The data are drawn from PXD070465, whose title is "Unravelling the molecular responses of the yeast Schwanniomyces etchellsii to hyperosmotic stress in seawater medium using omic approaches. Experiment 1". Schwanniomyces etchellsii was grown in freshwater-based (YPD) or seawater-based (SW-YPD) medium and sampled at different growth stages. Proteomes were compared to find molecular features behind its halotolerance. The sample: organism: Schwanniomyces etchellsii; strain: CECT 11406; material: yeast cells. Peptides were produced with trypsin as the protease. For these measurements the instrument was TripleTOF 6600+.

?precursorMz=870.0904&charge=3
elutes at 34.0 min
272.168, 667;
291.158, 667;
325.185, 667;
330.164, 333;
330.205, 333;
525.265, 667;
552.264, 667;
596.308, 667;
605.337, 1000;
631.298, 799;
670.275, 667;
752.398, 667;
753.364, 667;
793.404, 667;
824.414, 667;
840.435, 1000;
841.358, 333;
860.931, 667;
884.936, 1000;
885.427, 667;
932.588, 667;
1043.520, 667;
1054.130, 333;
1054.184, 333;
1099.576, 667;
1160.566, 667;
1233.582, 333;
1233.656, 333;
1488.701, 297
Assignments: 596.31 [b6], 605.34 [y7], 752.40 [y8], 840.44 [b8], 884.94 [y18++], 1099.58 [y11], 1233.58 [y24++]
Top candidate: AAPNLEPFPPSEGSDFSLFGGSISGK
ID confidence: 0.60
Precursor neutral mass: 2607.249 Da